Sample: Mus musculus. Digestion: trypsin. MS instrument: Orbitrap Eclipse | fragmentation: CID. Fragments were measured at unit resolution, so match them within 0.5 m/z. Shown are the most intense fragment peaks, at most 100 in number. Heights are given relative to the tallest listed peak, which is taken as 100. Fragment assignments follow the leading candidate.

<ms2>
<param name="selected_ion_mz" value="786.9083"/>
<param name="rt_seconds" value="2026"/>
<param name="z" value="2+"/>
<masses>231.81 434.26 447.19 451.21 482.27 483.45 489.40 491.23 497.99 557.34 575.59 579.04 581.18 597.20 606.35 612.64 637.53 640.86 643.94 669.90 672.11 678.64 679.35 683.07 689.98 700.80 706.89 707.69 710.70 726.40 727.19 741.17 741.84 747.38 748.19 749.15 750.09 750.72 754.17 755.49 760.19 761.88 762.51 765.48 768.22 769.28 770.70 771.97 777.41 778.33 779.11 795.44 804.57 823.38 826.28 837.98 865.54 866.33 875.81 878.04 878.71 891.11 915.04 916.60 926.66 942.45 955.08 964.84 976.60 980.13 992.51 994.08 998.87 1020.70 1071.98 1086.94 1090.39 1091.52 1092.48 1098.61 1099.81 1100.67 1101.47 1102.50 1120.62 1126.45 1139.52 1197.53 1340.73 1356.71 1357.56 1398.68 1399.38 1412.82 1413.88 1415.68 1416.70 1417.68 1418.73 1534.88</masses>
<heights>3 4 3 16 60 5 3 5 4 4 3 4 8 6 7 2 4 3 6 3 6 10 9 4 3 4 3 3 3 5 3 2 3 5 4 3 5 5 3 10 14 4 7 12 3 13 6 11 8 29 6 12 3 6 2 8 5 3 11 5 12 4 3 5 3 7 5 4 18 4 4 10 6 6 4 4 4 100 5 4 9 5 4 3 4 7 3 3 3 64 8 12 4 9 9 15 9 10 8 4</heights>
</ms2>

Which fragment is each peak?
{"y5": 482.27, "y6": 597.20, "y8": 795.44, "y12": 1139.52, "b1": 434.26, "b3": 606.35, "b7": 976.60, "b8": 1091.52, "b11": 1356.71, "y8-18": 777.41, "a4": 679.35, "y5 13C": 483.45, "b8 13C": 1092.48, "b11 13C": 1357.56}

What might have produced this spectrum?
(tmtpro)-ETATAPTDPPAPT
Match probability: 99%

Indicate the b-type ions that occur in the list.
b1, b3, b7, b8 and b11.

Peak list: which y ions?
y5, y6, y8 and y12.

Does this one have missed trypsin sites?
None present.

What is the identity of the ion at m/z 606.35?
m/z 606.35 corresponds to b3, i.e. the first 3 residues (ETA), charge 1+.